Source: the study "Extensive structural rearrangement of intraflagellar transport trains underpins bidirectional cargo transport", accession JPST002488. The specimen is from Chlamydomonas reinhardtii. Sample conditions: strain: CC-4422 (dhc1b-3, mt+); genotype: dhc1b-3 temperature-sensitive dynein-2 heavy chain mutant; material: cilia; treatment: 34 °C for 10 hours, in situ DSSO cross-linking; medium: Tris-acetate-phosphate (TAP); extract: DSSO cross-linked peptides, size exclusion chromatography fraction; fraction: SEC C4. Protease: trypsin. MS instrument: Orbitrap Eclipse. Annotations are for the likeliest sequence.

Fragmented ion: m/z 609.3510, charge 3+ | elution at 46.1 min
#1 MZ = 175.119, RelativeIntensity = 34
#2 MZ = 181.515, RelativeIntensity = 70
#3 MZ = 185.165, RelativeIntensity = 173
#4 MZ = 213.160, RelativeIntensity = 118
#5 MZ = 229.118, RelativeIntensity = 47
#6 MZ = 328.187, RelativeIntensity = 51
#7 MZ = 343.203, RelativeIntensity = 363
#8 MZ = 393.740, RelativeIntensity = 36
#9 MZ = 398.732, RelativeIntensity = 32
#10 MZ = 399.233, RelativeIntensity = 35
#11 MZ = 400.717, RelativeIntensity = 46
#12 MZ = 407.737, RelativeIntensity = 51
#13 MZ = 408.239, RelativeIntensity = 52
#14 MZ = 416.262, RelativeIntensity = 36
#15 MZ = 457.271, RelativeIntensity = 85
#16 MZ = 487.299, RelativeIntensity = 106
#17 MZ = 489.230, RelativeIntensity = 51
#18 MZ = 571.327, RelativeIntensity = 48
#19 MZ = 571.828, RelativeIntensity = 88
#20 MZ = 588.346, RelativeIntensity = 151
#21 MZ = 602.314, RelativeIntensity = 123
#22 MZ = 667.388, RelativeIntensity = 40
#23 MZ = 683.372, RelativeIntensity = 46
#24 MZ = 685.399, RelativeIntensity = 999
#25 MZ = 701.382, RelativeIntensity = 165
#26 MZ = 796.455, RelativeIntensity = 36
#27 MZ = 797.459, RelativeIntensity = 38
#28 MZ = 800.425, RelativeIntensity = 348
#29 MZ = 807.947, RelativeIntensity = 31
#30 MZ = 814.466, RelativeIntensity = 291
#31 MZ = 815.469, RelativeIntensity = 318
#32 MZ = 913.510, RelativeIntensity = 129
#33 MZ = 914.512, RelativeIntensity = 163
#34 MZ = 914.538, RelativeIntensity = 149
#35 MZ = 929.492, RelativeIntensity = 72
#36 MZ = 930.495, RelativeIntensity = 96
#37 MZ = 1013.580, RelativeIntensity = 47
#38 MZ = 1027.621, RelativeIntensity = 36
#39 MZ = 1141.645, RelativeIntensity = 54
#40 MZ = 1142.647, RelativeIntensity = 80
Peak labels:
| m/z | ion |
|---|---|
| 175.119 | y1 +R |
| 416.262 | y3 +QL |
| 487.299 | y4 +A |
| 588.346 | y5 +T |
| 685.399 | y6 +P |
| 343.203 | y6 2+ |
| 800.425 | y7 +D |
| 400.717 | y7 2+ |
| 913.510 | y8 +L |
| 213.160 | b2 +VI |
| 701.382 | b7 |
| 814.466 | b8 +L |
| 407.737 | b8 2+ |
| 457.271 | b9 2+ +V |
| 1141.645 | b11 +LD |
| 571.327 | b11 2+ |
| 399.233 | y3-NH3 |
| 667.388 | y6-H2O |
| 683.372 | b7-H2O |
| 796.455 | b8-H2O |
| 398.732 | b8-H2O 2+ |
| 185.165 | a2 |
| 229.118 | int. LD |
| 328.187 | int. VLD |
| 408.239 | b8 2+ M+1 |
Putative peptide: VIKDGSTLVLDPTAQLR, 0.99
Mods: none; Theoretical neutral mass: 1825.0309 Da; Error: +0.1 ppm; From protein: adenylate kinase (CHLRE_12g519950v5, A0A2K3D425); Residues: 2398-2414; Precursor neutral mass: 1825.031 Da; Residues whose order the peaks leave open: V1-I2, K3-T7, Q15-L16